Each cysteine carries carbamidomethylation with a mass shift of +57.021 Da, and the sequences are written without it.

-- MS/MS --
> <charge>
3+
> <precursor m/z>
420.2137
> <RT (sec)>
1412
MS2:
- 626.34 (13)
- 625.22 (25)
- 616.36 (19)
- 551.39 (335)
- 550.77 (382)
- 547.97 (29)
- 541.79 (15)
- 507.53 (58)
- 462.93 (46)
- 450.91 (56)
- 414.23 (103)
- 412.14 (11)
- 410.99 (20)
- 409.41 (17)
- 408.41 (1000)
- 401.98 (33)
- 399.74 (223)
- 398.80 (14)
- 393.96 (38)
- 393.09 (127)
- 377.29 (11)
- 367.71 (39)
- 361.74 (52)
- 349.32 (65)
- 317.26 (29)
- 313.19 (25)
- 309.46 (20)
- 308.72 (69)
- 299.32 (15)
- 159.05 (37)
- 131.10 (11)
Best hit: GTSLM(+15.99)HPSDVAK
Probability correct: 99%
Mods: oxidation on M5 | Elemental formula: C52H87N15O19S
Assigned peaks: 317.26 y3 | 616.36 y6 | 308.72 y6++ | 450.91 y8++ | 507.53 y9++ | 550.77 y10++ | 159.05 b2 | 625.22 b6-H2O | 313.19 b6-H2O++ | 626.34 b6-H2O isotope

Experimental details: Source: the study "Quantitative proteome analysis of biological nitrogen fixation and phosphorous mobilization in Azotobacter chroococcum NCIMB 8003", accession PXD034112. Experimental condition: organism: Azotobacter chroococcum; strain: NCIMB 8003; material: cells. Proteins were proteolysed with trypsin. Peptides were fragmented with CID and the spectra were recorded on Orbitrap Fusion. Expect fragment mass errors of up to 0.5 m/z.